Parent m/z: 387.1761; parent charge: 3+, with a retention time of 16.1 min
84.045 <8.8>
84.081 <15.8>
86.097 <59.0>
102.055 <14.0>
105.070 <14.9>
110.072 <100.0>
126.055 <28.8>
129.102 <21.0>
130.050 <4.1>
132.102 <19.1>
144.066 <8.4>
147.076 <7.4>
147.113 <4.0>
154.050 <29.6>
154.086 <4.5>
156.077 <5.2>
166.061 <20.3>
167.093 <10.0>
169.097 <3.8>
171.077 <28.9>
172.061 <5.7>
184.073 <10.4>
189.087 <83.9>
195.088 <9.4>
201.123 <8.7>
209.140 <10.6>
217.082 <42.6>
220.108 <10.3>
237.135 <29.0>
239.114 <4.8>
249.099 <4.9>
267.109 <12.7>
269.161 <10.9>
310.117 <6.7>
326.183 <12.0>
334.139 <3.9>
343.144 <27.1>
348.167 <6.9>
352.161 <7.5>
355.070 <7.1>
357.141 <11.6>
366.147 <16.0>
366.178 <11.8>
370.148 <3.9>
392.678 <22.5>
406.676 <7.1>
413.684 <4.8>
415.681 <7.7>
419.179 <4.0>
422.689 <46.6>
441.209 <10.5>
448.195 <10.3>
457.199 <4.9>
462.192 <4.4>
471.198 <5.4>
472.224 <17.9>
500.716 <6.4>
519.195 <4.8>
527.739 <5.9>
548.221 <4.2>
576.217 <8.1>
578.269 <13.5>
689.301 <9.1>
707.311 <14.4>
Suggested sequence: SEVHEHDGHL 0.99
Modified residues: none; Precursor error: +0.9 ppm; Share of listed intensity explained: 60%; Source protein: Adipocyte plasma membrane-associated protein (APMAP, Q9HDC9); Location: 389-398; Observed mass: 1158.506 Da
Matched peaks: 84.045: imm. E-H2O, 86.097: imm. L/I, 102.055: imm. E, 110.072: imm. H, 132.102: y1, 167.093: internal GH-CO, 189.087: a2, 195.088: internal GH, 209.140: internal VH-CO, 217.082: b2, 237.135: internal VH, 239.114: internal HE-CO, 249.099: internal HE-H2O, 267.109: internal HE, 269.161: y2, 310.117: internal HDG, 326.183: y3, 348.167: internal EVH-H2O, 366.178: internal EVH, 413.684: y7-H2O 2+, 422.689: y7 2+, 441.209: y4, 472.224: y8 2+, 519.195: internal HEHD, 527.739: y9-H2O 2+, 578.269: y5, 689.301: y6-H2O, 707.311: y6

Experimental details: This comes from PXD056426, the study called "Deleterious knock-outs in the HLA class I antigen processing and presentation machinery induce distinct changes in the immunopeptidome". Taxonomy: Homo sapiens. Sample conditions: strain: HAP1; material: cultured cells; extract: HLA class I immunopeptides (W6/32 immunoprecipitation). Digestion: none; peptides measured without protease treatment. Acquired on Q Exactive HF with HCD.